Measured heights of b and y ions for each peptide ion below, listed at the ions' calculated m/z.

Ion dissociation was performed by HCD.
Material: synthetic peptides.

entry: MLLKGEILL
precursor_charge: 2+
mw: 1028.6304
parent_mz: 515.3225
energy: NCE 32
mz: [785.459,132.102,672.375,245.186,245.132,898.543,358.216,543.332,486.311,393.233,487.313,336.691]
abundance: [100,54,48,25,23,20,8,4,4,2,1,1]
annotation: ["b7","y1","b6","y2","b2","b8","b3","b5","b4","b7^2","y4","b6^2"]

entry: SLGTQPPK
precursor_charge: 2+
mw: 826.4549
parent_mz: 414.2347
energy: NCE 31
mz: [341.218,627.346,201.123,244.166,147.113,570.325,469.277,258.145,740.430]
abundance: [100,66,17,14,4,3,2,2,2]
annotation: ["y3","y6","b2","y2","y1","y5","y4","b3","y7"]

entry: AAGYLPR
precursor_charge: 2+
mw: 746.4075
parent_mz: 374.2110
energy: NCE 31
mz: [605.341,175.119,385.256,143.081,272.172,676.378,548.319,200.103]
abundance: [100,34,26,23,23,17,14,6]
annotation: ["y5","y1","y3","b2","y2","y6","y4","b3"]

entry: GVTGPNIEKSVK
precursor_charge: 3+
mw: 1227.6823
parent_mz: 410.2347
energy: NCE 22
mz: [536.803,486.280,457.769,157.097,590.351,147.113,258.145,461.308,541.796,914.531,703.435,817.478,333.213,246.181,231.158,295.679]
abundance: [100,18,14,8,2,2,2,1,1,1,1,1,1,1,1,1]
annotation: ["y10^2","y9^2","y8^2","b2","y5","y1","b3","y4","b11^2","y8","y6","y7","y3","y2","y4^2","y5^2"]

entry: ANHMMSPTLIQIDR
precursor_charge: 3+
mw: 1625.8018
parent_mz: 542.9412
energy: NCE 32
mz: [531.289,644.373,403.230,672.259,175.119,757.457,454.187,585.227,323.146,983.444,870.360,290.146,858.504,322.690,385.160,435.683,492.225,478.282,266.148,1096.528,186.087,336.633,769.312,548.768,379.232,1042.589,202.119]
abundance: [100,65,38,28,24,21,14,14,12,12,11,10,7,7,7,5,5,3,3,1,1,1,1,1,1,1,1]
annotation: ["y4","y5","y3","b6","y1","y6","b4","b5","b3","b9","b8","y2","y7","y5^2","b7^2","b8^2","b9^2","y8^2","y4^2","b10","b2","b6^2","b7","b10^2","y6^2","y9","y3^2"]

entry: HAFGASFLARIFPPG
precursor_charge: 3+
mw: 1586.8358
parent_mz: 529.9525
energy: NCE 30
mz: [659.856,270.145,586.322,173.092,209.103,571.262,757.436,718.331,484.230,870.520,356.172,686.398,708.383,359.669,286.135,413.193]
abundance: [100,67,59,39,34,10,10,8,6,6,5,4,3,2,2,2]
annotation: ["b12^2","y3","b11^2","y2","b2","b6","y7","b7","b5","y8","b3","y6","b13^2","b7^2","b6^2","b4"]

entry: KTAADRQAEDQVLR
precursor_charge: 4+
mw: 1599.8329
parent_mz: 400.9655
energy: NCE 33
mz: [288.203,175.119,387.271,543.762,386.209,486.249,515.330,230.150,322.180,372.224,301.187,607.792,686.352,487.251,630.357,194.139,1086.517,144.605,244.129,759.400,842.448,380.203,434.225,771.411,257.808]
abundance: [100,61,41,14,12,10,4,4,4,3,3,3,3,2,2,2,2,1,1,1,1,1,1,1,1]
annotation: ["y2","y1","y3","b10^2","b7^2","b9^2","y4","b2","b6^2","b4","b3","b11^2","y12^2","b5","y5","y3^2","b10","y2^2","b5^2","y6","b8","y6^2","y11^3","b7","b7^3"]

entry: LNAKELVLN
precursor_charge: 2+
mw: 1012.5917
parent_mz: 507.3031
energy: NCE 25
mz: [768.461,133.061,881.545,246.145,786.472,669.393,228.134,900.515,715.435,384.734,441.276,299.171,345.213,556.309,450.761,335.200]
abundance: [100,99,73,52,29,20,16,15,7,6,5,4,4,3,2,2]
annotation: ["b7","y1","b8","y2","y7","b6","b2","y8","y6","b7^2","b8^2","b3","y3","b5","y8^2","b6^2"]

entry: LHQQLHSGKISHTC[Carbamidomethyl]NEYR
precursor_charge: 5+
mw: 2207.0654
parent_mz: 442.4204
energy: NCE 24
mz: [338.182,581.290,467.225,543.276,251.150,456.249,175.119,436.544,530.248,507.267,515.283,489.932,379.209,421.677,533.722,590.264,484.561,422.725,343.858,624.304,451.236,393.845,371.153]
abundance: [100,62,36,27,26,23,16,16,15,14,12,10,9,9,8,6,6,6,4,4,4,4,4]
annotation: ["y2","b15^3","y3","b14^3","b2","b12^3","y1","y10^3","y13^3","b4","b9^2","b13^3","b3","y6^2","y8^2","y9^2","y12^3","b7^2","b9^3","b16^3","b8^2","y9^3","y5^2"]

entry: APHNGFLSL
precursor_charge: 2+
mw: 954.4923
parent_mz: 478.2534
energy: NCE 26
mz: [219.134,737.373,132.102,824.405,624.289,412.706,369.190,332.218,306.156,312.648,420.199,477.220,110.071,169.097,536.308,442.735,787.410,884.462]
abundance: [100,66,53,29,28,10,4,3,3,3,2,2,2,1,1,1,1,1]
annotation: ["y2","b7","y1","b8","b6","b8^2","b7^2","y3","b3","b6^2","b4","b5","imm H","b2","y5","y8^2","y7","y8"]

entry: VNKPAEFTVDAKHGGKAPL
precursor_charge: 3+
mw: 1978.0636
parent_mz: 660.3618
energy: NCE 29
mz: [819.436,229.155,340.198,214.119,679.389,300.192,770.910,439.764,883.483,132.102,875.965,542.330,650.848,735.391,993.548,342.214,878.521,639.346,1101.557,670.870,1193.664,840.447,1092.616]
abundance: [100,73,17,15,14,13,11,10,10,10,9,9,8,8,6,6,6,6,5,5,5,5,4]
annotation: ["y16^2","y2","y7^2","b2","y7","y3","y15^2","y9^2","y17^2","y1","b17^2","y6","b12^2","y14^2","y10","b3","y9","b6","b10","y13^2","y12","b16^2","y11"]

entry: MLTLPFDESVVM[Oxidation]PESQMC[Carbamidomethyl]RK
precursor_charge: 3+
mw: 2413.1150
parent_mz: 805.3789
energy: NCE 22
mz: [978.437,1085.502,346.180,245.132,1035.471,1034.979,459.264,1142.045,1281.575,929.910,798.863,147.113,1182.506,1034.486]
abundance: [100,36,19,14,14,11,9,4,3,3,2,1,1,1]
annotation: ["y16^2","y18^2","b3","b2","y8","y17^2","b4","y19^2","y10","y15^2","y13^2","y1","y9","b9"]